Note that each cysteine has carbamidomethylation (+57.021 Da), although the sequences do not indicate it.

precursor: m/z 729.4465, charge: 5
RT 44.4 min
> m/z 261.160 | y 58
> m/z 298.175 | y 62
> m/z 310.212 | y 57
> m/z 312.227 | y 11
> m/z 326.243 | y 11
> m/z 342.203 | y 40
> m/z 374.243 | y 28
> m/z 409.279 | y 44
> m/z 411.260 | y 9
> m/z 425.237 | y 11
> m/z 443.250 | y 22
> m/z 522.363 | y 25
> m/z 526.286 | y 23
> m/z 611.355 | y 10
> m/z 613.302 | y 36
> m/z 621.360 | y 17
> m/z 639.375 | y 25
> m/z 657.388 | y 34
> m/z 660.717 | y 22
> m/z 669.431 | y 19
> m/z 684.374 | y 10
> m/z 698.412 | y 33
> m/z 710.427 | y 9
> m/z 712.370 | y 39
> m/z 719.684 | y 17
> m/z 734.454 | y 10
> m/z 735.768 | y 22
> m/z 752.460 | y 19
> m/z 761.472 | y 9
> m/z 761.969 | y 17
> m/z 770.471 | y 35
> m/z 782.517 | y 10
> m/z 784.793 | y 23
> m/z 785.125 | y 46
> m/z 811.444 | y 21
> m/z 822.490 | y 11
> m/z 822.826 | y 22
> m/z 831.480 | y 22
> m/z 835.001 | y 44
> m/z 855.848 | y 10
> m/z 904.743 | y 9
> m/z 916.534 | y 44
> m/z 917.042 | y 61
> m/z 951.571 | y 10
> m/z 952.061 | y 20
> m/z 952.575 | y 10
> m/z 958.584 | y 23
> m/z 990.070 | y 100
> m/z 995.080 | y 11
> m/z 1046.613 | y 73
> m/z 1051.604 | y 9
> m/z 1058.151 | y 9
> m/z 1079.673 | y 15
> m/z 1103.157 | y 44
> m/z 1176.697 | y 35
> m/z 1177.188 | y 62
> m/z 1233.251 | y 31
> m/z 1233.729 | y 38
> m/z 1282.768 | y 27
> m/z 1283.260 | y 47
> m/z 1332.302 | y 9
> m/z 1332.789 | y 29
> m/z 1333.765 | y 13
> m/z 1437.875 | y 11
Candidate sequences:
  DILTTLLPLVVLFLIFYFLIVRPQRQQQKK [90%]
Mods: none
Mass error: +4.6 ppm
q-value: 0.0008
Neutral mass: 3642.196 Da
Interpreted peaks: 990.070 -> y15²⁺; 1046.613 -> y16²⁺; 917.042 -> y14²⁺ M+1; 261.160 -> internal-LF; 310.212 -> internal-PLV; 1283.260 -> y20²⁺ M+1; 785.125 -> y18³⁺ M+1; 835.001 -> y13²⁺; 409.279 -> internal-PLVV; 916.534 -> y14²⁺; 1103.157 -> y17²⁺; 342.203 -> b3; 770.471 -> b7; 1176.697 -> y18²⁺; 657.388 -> b6; 1233.251 -> y19²⁺; 374.243 -> internal-LFL; 1282.768 -> y20²⁺; 522.363 -> internal-PLVVL; 639.375 -> b6-H2O; 958.584 -> y23³⁺; 784.793 -> y18³⁺; 526.286 -> b5-H2O; 822.826 -> y19³⁺ M+1; 443.250 -> b4; 735.768 -> y17³⁺; 669.431 -> internal-PLVVLF; 752.460 -> b7-H2O; 1079.673 -> b10; 425.237 -> b4-H2O; 822.490 -> y19³⁺; 326.243 -> internal-LIV; 312.227 -> internal-LVV; 611.355 -> y14³⁺; 1332.302 -> y21²⁺; 761.472 -> y12²⁺

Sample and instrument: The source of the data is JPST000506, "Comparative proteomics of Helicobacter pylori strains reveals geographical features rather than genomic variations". Conditions of this sample: organism: Helicobacter pylori. Protease: trypsin.